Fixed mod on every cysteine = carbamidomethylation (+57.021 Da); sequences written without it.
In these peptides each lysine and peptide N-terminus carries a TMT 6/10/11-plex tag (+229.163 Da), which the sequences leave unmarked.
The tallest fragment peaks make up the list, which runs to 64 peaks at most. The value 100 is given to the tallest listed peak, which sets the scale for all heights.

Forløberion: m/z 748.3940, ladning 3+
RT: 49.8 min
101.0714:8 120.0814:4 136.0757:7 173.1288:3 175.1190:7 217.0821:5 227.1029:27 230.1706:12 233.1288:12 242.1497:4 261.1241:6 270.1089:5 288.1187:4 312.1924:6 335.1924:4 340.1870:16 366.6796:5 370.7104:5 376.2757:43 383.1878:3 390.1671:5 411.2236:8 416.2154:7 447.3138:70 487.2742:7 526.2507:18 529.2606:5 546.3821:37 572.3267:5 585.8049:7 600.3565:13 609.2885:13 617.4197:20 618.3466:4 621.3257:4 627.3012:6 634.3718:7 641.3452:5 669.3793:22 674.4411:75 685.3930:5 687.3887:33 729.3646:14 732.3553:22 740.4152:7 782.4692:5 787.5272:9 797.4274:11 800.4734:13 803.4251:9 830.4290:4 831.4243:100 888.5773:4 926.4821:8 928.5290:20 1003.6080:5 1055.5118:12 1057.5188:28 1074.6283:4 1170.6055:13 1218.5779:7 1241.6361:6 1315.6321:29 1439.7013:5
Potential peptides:
1. AEGLSLQPYEEYFNVVR (confidence 0.99)
Modifications: only the fixed ones; Formula: C100[13C]4H156N23[15N]O31; Monoisotopic mass: 2242.1473 Da; Backbone bonds with an ion: 11 of 16; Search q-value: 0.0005; Protein: Basement membrane-specific heparan sulfate proteoglycan core protein (Lama1, D4A409); Location: 630-646; Order not fixed by the main ion series: A1-G3, F13-V16
Explained peaks: 101.0714 (Imm-Q), 120.0814 (Imm-F), 136.0757 (Imm-Y), 175.1190 (y1), 230.1706 (whole tag), 390.1671 (internal-PYE), 487.2742 (b3), 600.3565 (b4), 634.3718 (y5), 669.3793 (b5-H2O), 687.3887 (b5), 782.4692 (b6-H2O), 797.4274 (y6), 800.4734 (b6), 926.4821 (y7), 928.5290 (b7), 1055.5118 (y8), 1218.5779 (y9), 1315.6321 (y10)
Probably co-isolated: DLNCVPEIADTLGAVAK/3 at m/z 748.75, with 376.2757 (y1), 447.3138 (y2), 546.3821 (y3), 572.3267 (b3), 617.4197 (y4), 674.4411 (y5), 732.3553 (b4), 787.5272 (y6), 831.4243 (b5), 888.5773 (y7), 1057.5188 (b7), 1170.6055 (b8), 1241.6361 (b9)

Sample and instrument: The sample under study is from Rattus norvegicus. Conditions of this sample: material: adenohypophysis; multiplexed conditions: negative control and GnRH (gonadorelin) treated. Cleavage enzyme: trypsin. Fragmentation: HCD; instrument: Q Exactive HF.